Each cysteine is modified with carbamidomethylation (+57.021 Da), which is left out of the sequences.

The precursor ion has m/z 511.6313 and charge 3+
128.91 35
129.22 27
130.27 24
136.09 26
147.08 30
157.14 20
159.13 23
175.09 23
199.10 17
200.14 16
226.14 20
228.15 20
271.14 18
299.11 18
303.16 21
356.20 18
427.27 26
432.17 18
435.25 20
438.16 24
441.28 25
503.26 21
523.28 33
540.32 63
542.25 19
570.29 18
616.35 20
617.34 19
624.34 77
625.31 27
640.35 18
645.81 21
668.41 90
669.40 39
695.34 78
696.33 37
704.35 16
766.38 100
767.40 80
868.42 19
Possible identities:
1) IAAGVAGVAATGYGVKK (60%)
2) other (40%)
Annotation:
m/z 147.08: y1
m/z 299.11: y9^3+
m/z 540.32: b7
m/z 228.15: a3
m/z 157.14: a2 or b4^2+
m/z 356.20: y3-H2O or b9^2+
m/z 136.09: immonium Y

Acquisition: The sample material stems from Trichodesmium erythraeum IMS101. The sample: strain: IMS101. The protease used was trypsin. Mass spectrometer used: Orbitrap Fusion. Low-resolution MS/MS; allow 0.5 m/z on fragment masses.